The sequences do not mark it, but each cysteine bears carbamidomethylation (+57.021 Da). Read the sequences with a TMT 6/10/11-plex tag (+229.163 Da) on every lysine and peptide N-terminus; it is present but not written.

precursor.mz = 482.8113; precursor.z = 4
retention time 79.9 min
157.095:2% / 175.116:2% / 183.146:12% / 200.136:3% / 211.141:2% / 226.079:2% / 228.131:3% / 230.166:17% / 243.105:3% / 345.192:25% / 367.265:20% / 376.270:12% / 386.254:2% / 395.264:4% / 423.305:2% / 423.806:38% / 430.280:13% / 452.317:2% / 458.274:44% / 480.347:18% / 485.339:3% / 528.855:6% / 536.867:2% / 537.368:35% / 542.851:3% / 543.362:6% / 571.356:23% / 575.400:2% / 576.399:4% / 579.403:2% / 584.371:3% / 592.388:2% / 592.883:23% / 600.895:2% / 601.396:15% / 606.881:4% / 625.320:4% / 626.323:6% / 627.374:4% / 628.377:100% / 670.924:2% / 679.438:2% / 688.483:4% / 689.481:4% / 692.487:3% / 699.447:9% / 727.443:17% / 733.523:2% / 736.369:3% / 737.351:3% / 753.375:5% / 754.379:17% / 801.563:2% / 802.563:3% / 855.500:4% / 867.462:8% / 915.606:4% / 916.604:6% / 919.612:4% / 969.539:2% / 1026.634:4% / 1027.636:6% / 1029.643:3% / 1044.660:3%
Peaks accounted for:
- internal GV, 157.095
- internal VQ-CO, 200.136
- internal VQ, 228.131
- intact tag, 230.166
- internal QN, 243.105
- b1, 345.192
- y2++, 367.265
- y1, 376.270
- y3++, 423.806
- a2, 430.280
- b2, 458.274
- y4++, 480.347
- y5-NH3++, 528.855
- y5++, 537.368
- a3, 543.362
- b3, 571.356
- y6-NH3++, 592.883
- y6++, 601.396
- b4, 628.377
- y8-NH3++, 670.924
- y8++, 679.438
- a5, 699.447
- b5, 727.443
- y2, 733.523
- b6, 855.500
- b7, 969.539
Candidate: DLIGVQNLLKK
ID confidence: 0.99
Runners-up: none in contention
Modifications: only the fixed ones
Calculated monoisotopic mass: 1927.2439 Da
Mass error: -14.4 ppm
Matched intensity: 74%
Bonds covered: 10 of 10
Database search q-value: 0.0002
Source protein: Spectrin alpha chain, non-erythrocytic 1 (Sptan1, P16546)
Taxon: Mus musculus
Observed mass: 1927.216 Da
Residues whose order the peaks leave open: none

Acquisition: Sample origin: Mus musculus. Experimental condition: run type: fraction series; material: striatum; mixed conditions: vehicle + L-dopa and sitagliptin + L-dopa; fraction: fraction 09. Enzyme used for proteolysis: trypsin. MS instrument: Orbitrap Exploris 240 | fragmentation: HCD.